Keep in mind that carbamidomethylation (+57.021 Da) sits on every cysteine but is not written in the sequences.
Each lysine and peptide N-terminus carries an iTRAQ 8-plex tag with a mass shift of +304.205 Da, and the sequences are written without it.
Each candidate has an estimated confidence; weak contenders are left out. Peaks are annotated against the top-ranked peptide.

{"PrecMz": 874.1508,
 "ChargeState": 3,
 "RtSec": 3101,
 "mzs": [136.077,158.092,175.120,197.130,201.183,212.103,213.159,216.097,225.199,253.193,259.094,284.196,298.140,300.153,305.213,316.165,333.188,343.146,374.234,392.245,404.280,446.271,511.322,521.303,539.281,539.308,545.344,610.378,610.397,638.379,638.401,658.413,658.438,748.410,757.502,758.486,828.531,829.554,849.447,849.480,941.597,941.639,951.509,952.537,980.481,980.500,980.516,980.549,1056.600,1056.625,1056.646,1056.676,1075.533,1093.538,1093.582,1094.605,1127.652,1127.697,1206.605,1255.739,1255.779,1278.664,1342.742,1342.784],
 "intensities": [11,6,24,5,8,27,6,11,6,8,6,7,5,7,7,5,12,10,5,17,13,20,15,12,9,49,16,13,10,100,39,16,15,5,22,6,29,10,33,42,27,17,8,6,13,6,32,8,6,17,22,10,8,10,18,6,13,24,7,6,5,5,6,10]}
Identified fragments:
  175.120 y1 +R
  333.188 y3 +SA
  446.271 y4 +I
  545.344 y5 +V
  658.413 y6 +L
  757.502 y7 +V
  828.531 y8 +A
  941.597 y9 +L
  1056.646 y10 +D
  1127.697 y11 +A
  1255.739 y12 +Q
  1342.784 y13 +S
  392.245 b1 +S
  539.308 b2 +F
  638.379 b3 +V
  849.480 b5 +PN
  980.516 b6 +M
  1093.582 b7 +I
  1278.664 b10 +GGA
  158.092 y1-NH3
  316.165 y3-NH3
  521.303 b2-H2O
  511.322 a2
  610.378 a3
  197.130 internal VP
  212.103 internal PN
  213.159 internal VL
  216.097 internal SQ
  284.196 internal LAV
  300.153 internal ADL
  343.146 internal PNM
  305.213 whole tag
Putative IDs:
* SFVPNMIGGASQADLAVLVISAR (0.99)
PTMs: only the fixed ones | Molecular formula: C109[13C]7H194N31[15N]O34S | Mass error: -2.1 ppm | Bond coverage: 18 of 22 | Neutral mass: 2619.431 Da | Residues the ladder does not order: P4-N5, G8-A10, S21-A22

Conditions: Sample: Felis catus. Recorded for this sample: time: 7 days post-infection. The peptides come from proteins digested with trypsin. The measurements were made on TripleTOF 5600.